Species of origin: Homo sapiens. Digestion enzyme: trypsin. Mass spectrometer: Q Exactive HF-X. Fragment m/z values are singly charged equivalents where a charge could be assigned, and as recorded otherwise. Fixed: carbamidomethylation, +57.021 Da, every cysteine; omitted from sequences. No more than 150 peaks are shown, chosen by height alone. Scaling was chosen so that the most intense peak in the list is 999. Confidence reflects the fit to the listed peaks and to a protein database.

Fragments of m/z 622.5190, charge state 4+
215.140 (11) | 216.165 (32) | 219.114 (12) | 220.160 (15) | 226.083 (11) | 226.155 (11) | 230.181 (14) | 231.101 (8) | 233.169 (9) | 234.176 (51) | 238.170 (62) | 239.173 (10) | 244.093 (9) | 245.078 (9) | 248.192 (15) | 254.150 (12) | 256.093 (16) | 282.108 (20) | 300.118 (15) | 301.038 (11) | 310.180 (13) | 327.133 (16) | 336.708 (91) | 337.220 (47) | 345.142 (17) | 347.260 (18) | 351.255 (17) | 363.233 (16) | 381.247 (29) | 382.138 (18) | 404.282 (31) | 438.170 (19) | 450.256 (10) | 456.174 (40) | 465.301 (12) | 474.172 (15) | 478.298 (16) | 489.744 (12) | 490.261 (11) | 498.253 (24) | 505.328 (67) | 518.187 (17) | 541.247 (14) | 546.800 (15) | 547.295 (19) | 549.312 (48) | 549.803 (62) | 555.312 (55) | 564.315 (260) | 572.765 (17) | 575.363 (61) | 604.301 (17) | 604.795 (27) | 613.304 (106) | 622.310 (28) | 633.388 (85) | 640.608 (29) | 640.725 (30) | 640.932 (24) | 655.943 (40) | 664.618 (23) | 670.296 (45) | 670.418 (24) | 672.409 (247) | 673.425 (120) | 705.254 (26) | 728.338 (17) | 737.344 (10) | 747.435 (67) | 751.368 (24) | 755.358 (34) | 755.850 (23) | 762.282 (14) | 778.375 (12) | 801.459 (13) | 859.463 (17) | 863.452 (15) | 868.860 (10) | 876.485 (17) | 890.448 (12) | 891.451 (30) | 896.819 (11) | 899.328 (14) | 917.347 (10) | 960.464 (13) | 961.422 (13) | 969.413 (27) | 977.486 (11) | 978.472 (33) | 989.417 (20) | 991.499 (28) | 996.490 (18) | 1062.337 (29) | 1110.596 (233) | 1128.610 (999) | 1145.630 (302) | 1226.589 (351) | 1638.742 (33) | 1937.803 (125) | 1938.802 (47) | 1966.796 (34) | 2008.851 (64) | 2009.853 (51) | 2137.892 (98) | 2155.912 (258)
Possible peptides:
#1 TK[Label:2H(4)]FAS[Phospho]DDEHDEHDENGATGPVK[Label:2H(4)]: high
Formula: C99H140[2H]8N29O44P
Calculated mass: 2486.0475 Da
Cleavages seen: 11 of 21
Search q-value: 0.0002
Species: Homo sapiens
Measured neutral mass: 2486.047 Da
Peak identities:
347.260: y3
404.282: y4
505.328: y5
633.388: y7
747.435: y8
876.485: y9
991.499: y10
755.358: y14++
1638.742: y15
234.176: b2
381.247: b3
859.463: y9-NH3
868.860: y16-NH3++
1937.803: y18-H3PO4
969.413: y18-H3PO4++
2008.851: y19-H3PO4
2155.912: y20-H3PO4
216.165: b2-H2O
363.233: b3-H2O
751.368: b7-H3PO4
1938.802: y18-H3PO4 13C
2009.853: y19-H3PO4 13C